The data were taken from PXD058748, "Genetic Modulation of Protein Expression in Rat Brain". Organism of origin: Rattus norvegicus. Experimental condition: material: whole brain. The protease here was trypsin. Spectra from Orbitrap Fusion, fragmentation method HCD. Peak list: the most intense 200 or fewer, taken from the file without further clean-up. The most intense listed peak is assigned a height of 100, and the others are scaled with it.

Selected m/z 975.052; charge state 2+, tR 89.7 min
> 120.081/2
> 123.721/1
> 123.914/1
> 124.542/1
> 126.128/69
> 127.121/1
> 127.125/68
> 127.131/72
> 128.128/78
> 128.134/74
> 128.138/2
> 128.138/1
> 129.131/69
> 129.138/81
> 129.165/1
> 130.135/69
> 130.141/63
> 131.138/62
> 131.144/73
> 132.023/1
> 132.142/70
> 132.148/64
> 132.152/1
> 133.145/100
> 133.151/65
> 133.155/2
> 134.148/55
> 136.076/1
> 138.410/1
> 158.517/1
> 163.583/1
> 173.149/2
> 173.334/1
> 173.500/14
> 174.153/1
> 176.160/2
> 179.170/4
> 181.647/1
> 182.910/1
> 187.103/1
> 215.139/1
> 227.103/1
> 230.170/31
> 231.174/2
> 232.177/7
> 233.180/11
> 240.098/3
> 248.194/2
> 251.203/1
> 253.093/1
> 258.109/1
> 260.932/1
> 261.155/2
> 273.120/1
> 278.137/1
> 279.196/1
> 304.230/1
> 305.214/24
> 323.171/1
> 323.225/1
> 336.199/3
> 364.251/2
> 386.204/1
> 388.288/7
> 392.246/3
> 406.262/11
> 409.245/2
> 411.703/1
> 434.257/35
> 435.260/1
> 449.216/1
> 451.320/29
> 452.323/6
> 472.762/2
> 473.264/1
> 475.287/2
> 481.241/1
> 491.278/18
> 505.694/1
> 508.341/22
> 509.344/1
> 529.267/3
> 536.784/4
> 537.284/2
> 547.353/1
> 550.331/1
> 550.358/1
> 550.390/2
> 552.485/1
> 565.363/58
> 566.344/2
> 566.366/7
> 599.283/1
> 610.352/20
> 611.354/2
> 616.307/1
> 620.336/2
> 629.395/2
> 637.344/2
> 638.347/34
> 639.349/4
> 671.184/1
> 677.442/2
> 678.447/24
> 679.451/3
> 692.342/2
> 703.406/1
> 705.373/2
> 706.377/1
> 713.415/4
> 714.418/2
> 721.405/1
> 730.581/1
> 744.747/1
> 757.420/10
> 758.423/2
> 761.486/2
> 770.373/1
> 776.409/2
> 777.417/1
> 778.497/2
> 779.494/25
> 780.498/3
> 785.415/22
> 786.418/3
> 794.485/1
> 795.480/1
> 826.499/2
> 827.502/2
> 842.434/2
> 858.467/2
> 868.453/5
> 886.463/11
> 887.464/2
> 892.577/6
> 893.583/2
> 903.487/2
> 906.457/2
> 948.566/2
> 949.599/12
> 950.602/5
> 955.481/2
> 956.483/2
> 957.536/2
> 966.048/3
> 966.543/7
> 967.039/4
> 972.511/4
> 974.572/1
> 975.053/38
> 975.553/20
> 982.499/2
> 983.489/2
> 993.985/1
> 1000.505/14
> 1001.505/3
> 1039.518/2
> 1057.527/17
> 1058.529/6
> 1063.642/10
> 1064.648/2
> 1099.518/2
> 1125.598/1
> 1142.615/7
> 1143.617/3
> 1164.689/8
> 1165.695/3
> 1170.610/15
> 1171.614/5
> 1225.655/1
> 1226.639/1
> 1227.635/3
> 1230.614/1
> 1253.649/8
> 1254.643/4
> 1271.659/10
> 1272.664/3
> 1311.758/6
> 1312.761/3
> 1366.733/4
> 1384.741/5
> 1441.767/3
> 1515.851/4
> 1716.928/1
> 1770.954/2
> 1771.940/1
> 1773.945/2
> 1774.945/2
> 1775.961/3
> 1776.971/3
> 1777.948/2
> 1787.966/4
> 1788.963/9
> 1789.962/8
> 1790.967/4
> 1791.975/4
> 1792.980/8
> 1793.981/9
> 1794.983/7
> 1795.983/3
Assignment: (tmtpro)-EGFFTNGLTLGGK(tmtpro) - firm, 99%
Mods: a TMTpro tag on the N-terminus and a TMTpro tag on K13
Chemical formula: C77[13C]14H143N17[15N]4O25
Calculated monoisotopic mass: 1948.0915 Da
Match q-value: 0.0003
From protein: Profilin-2 (Pfn2, Q9EPC6)
Peak identities:
F immonium 120.081
reporter 126.128
reporter 127.121
reporter 127.125
reporter 127.131
reporter 128.128
reporter 128.134
reporter 128.138
reporter 128.138
reporter 129.131
reporter 129.138
reporter 130.135
reporter 130.141
reporter 131.138
reporter 131.144
reporter 132.142
reporter 132.148
reporter 132.152
reporter 133.145
reporter 133.151
reporter 133.155
reporter 134.148
LT internal 215.139
TNG internal 273.120
intact tag 305.214
TNGL internal 386.204
a(1) 406.262
b(1) 434.257
b(1)+i 435.260
y(1) 451.320
y(1)+i 452.323
b(2) 491.278
y(2) 508.341
y(2)+i 509.344
y(3)-H2O 547.353
y(3) 565.363
y(3)+i 566.366
a(3) 610.352
a(3)+i 611.354
b(3)-H2O 620.336
b(3) 638.347
b(3)+i 639.349
y(4) 678.447
y(4)+i 679.451
y(11)-NH3^2 721.405
a(4) 757.420
a(4)+i 758.423
y(5)-H2O 761.486
y(5) 779.494
y(5)+i 780.498
b(4) 785.415
b(4)+i 786.418
a(5) 858.467
b(5)-H2O 868.453
b(5) 886.463
b(5)+i 887.464
y(6) 892.577
y(6)+i 893.583
y(7) 949.599
y(7)+i 950.602
precursor-H2O^2 966.048
precursor-NH3^2 966.543
precursor-NH3^2+i 967.039
a(6) 972.511
precursor^2 975.053
precursor^2+i 975.553
b(6)-H2O 982.499
b(6) 1000.505
b(6)+i 1001.505
b(7)-H2O 1039.518
b(7) 1057.527
b(7)+i 1058.529
y(8) 1063.642
y(8)+i 1064.648
a(8) 1142.615
a(8)+i 1143.617
y(9) 1164.689
y(9)+i 1165.695
b(8) 1170.610
b(8)+i 1171.614
b(9)-H2O 1253.649
b(9)-H2O+i 1254.643
b(9) 1271.659
b(9)+i 1272.664
y(10) 1311.758
y(10)+i 1312.761
b(10)-H2O 1366.733
b(10) 1384.741
b(11) 1441.767
y(12) 1515.851